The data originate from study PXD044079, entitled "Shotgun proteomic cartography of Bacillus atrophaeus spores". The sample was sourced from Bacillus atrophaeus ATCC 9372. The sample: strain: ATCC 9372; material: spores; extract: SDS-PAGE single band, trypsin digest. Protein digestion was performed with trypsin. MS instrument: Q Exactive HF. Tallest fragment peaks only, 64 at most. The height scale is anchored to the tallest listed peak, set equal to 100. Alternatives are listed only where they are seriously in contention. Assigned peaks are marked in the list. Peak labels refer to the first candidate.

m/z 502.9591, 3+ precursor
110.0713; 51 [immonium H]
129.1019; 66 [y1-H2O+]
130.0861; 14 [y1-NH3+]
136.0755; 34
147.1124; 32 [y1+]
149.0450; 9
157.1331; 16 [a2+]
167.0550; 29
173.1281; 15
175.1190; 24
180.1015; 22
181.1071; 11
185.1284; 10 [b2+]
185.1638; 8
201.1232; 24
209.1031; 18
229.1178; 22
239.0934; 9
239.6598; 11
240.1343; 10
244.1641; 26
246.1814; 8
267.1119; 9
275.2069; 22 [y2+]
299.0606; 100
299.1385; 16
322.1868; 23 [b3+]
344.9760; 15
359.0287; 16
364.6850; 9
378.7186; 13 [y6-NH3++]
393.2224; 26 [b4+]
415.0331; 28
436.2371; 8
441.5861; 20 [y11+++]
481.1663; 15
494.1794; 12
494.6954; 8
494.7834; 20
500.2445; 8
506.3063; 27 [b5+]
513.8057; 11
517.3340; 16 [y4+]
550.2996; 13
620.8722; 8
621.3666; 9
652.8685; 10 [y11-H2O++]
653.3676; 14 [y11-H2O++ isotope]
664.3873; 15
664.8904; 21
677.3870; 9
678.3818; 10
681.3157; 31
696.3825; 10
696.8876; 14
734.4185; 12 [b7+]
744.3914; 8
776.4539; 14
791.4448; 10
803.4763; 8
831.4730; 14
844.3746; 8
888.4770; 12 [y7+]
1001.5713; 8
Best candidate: LAHAILDQQLEKK [0.99]
PTMs: none; Chemical formula: C67H115N19O20; Calculated monoisotopic mass: 1505.8566 Da; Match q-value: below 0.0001; Neutral mass: 1505.855 Da; Residues the ladder does not order: L1-A2, L10-E11